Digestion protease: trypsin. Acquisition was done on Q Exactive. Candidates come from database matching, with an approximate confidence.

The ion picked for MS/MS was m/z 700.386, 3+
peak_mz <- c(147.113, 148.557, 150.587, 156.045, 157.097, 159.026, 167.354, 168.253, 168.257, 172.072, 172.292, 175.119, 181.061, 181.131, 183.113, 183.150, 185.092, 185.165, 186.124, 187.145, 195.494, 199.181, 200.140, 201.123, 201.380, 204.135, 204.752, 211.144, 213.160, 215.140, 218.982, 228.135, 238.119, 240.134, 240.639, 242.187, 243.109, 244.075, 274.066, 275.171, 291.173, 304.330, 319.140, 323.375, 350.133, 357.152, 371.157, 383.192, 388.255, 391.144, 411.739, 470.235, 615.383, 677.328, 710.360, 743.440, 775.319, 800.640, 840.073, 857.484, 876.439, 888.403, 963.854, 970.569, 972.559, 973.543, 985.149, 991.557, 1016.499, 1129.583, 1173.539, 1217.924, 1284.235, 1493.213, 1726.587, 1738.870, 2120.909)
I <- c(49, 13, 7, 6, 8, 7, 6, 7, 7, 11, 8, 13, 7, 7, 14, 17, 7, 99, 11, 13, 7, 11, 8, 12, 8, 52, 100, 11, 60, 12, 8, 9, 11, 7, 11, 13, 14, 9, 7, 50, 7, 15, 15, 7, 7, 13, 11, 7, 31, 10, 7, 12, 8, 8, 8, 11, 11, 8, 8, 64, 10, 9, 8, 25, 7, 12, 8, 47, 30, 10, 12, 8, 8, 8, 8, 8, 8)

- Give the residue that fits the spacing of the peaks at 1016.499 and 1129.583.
  Between the peaks lies a gap of 113.084, matching leucine or isoleucine (L/I), for which the residue mass is 113.084.

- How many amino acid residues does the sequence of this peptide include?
  A total of 21 residues.

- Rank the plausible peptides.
  KLPGGGMGFGNLINQNILAGK
Probability: 99%

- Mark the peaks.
  147.113 (y1) | 204.135 (y2) | 275.171 (y3) | 388.255 (y4) | 615.383 (y6) | 743.440 (y7) | 857.484 (y8) | 970.569 (y9) | 242.187 (b2) | 1016.499 (b11) | 1129.583 (b12) | 186.124 (y2-H2O) | 172.072 (internal-GGG) | 319.140 (internal-FGN) | 357.152 (internal-NQN) | 470.235 (internal-INQN)